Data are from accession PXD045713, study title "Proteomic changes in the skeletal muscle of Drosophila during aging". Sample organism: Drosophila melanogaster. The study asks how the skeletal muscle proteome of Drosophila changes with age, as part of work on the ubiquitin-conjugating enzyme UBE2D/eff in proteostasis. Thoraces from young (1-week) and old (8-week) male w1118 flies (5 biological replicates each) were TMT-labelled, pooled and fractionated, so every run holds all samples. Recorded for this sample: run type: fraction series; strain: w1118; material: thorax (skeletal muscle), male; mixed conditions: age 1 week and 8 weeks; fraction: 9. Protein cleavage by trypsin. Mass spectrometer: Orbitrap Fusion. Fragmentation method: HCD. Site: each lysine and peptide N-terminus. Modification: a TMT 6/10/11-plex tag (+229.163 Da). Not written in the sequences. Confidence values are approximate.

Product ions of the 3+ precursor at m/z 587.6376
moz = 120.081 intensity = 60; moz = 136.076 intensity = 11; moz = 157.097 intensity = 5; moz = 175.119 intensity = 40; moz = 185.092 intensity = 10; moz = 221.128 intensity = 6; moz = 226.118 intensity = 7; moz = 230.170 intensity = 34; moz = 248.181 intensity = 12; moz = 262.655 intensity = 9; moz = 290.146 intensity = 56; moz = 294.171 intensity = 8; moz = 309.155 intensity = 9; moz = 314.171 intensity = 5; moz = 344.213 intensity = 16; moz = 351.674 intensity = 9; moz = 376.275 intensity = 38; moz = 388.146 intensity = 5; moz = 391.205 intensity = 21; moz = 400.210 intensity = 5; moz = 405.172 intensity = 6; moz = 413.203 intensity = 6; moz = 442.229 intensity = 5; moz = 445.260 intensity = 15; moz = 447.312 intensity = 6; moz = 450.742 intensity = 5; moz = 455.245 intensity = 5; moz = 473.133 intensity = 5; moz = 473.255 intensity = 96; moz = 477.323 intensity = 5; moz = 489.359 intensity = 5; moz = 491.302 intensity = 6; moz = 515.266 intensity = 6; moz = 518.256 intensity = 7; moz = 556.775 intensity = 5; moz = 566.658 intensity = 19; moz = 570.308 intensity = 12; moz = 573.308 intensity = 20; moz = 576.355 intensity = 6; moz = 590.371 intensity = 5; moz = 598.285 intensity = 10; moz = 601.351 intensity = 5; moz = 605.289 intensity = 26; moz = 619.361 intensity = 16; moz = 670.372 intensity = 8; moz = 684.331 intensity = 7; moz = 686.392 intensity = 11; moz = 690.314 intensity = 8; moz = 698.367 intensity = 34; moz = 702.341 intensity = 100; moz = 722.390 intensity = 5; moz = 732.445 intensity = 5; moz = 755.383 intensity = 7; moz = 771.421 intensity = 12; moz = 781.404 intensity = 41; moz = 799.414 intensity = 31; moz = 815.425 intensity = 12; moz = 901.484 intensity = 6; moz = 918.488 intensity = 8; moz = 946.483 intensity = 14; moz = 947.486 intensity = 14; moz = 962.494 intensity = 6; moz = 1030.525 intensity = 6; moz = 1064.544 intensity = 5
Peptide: NEPQTFLPSIDDR 99%
Modified residues: only the fixed ones | Chemical formula: C74[13C]4H122N19[15N]O26 | Calculated mass: 1759.8944 Da | Intensity explained: 70% | Measured neutral mass: 1759.891 Da
Peaks accounted for:
mz,ion
175.12,y1+
290.15,y2+
405.17,y3+
518.26,y4+
605.29,y5+
702.34,y6+
351.67,y6++
815.43,y7+
962.49,y8+
344.21,b1+
473.26,b2+
570.31,b3+
698.37,b4+
799.41,b5+
946.48,b6+
388.15,y3-NH3+
684.33,y6-H2O+
455.25,b2-H2O+
781.40,b5-H2O+
445.26,a2+
670.37,a4+
771.42,a5+
918.49,a6+
157.10,PS-CO internal
185.09,PS internal
226.12,PQ internal
413.20,PSID internal
120.08,Imm-F
230.17,whole tag
947.49,b6+ 13C